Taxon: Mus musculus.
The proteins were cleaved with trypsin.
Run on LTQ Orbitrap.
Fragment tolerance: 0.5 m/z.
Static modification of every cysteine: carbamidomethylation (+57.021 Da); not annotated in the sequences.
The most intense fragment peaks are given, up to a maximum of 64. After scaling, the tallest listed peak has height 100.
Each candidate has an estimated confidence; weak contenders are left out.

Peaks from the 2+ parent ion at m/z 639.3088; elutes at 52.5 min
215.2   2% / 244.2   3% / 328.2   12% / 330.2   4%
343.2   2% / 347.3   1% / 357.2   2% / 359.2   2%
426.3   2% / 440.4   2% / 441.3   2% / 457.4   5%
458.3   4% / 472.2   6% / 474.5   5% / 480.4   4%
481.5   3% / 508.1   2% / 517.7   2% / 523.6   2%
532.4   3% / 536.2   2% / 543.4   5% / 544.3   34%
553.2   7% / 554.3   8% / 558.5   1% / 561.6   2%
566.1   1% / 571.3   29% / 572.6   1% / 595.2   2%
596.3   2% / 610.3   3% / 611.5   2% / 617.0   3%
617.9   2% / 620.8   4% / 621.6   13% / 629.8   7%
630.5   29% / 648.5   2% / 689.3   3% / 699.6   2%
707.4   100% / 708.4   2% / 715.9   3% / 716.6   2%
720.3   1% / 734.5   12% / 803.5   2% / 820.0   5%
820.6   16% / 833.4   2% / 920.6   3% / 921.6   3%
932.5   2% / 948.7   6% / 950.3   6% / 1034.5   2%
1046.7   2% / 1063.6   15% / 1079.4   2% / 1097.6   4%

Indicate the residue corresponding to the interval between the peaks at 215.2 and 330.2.
A difference of 115.0 is observed; it matches aspartate (D), residue mass 115.0.

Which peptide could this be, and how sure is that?
VDDQIYSEFR[Label:13C(6)]
Confidence: 99%

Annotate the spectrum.
| m/z | ion |
|---|---|
| 215.2 | b2 |
| 328.2 | y2 |
| 330.2 | b3 |
| 457.4 | y3 |
| 458.3 | b4 |
| 532.4 | y8^2 |
| 543.4 | a5 |
| 544.3 | y4 |
| 554.3 | b5-NH3 |
| 571.3 | b5 |
| 630.5 | precursor-H2O^2 |
| 707.4 | y5 |
| 708.4 | y5 iso1 |
| 734.5 | b6 |
| 820.6 | y6 |
| 932.5 | b8-H2O |
| 948.7 | y7 |
| 1063.6 | y8 |
| 1097.6 | b9 |

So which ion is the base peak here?
m/z 707.4 is y5: the last 5 residues (YSEFR), charge 1+.

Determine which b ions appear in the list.
b2, b3, b4, b5, b6 and b9.

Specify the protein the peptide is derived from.
Protein PBDC1 (Pbdc1, Q9D0B6), residues 67 to 76.